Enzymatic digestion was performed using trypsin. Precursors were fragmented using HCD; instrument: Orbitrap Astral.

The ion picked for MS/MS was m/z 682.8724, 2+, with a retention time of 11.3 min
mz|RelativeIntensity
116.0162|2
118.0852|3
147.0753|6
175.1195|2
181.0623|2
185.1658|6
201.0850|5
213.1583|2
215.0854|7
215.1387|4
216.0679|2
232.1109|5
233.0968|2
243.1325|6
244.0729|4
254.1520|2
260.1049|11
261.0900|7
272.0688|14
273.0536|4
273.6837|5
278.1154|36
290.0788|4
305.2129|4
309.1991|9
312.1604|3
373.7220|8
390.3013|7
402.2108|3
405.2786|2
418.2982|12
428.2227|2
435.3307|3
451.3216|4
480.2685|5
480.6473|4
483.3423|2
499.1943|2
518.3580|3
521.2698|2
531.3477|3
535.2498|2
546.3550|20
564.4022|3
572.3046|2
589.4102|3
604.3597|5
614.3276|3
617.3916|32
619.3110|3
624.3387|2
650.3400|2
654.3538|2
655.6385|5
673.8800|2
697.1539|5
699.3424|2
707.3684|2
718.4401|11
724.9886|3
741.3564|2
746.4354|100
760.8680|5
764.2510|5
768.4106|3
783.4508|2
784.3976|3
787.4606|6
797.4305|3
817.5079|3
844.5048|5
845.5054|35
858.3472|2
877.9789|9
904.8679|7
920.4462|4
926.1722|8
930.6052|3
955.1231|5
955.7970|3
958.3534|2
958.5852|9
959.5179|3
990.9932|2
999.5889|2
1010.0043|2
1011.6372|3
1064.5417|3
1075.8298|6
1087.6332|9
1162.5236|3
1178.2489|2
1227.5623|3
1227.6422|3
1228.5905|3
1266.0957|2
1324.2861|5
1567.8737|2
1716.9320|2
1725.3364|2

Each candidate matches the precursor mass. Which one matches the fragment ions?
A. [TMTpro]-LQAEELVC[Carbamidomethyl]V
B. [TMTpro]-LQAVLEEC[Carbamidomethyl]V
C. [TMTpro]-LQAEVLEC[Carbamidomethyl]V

Candidate C: [TMTpro]-LQAEVLEC[Carbamidomethyl]V.

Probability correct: 0.99
Fragment ions:
118.0852  y1
185.1658  internal-VL-CO
201.0850  internal-AE
213.1583  internal-VL
215.1387  internal-LE-CO
243.1325  internal-LE
260.1049  y2-H2O
272.0688  internal-EC[Carbamidomethyl]-H2O
278.1154  y2
290.0788  internal-EC[Carbamidomethyl]
305.2129  intact tag
390.3013  a1
418.2982  b1
518.3580  a2
546.3550  b2
617.3916  b3
619.3110  y5
718.4401  a4
746.4354  b4
817.5079  a5
845.5054  b5
958.5852  b6
1087.6332  b7